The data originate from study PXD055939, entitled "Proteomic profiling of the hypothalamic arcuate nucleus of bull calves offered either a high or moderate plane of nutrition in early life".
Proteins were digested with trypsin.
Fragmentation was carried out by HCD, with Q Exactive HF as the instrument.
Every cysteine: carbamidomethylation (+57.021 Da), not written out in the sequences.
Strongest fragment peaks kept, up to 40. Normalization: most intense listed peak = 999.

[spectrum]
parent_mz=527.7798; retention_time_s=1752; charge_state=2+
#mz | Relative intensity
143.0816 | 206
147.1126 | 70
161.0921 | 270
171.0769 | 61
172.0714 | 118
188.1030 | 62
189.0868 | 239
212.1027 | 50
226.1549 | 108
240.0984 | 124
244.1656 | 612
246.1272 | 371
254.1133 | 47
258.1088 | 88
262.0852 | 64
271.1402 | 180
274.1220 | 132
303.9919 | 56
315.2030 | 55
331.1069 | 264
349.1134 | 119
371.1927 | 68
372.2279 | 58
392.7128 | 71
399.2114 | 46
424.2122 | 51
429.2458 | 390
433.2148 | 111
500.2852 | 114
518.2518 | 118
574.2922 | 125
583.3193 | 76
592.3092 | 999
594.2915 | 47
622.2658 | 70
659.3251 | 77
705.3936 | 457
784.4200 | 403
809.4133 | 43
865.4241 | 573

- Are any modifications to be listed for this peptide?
  No reportable modification.

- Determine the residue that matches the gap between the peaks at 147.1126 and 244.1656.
  That is a gap of 97.0530, so it matches proline (P) (residue mass 97.0528).

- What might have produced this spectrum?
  {"NGVPLSENPK": "99%"}

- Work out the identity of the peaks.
  y2 244.1656 | y7 784.4200 | b3 271.1402 | b2 172.0714 | y2-H2O 226.1549 | y7++ 392.7128 | y1 147.1126 | b3-NH3 254.1133
Likely co-fragmented peptide: STCIYGGAPK (2+), giving b2 189.0868 | y3 315.2030 | y5 429.2458 | y6 592.3092 | y7 705.3936 | y8 865.4241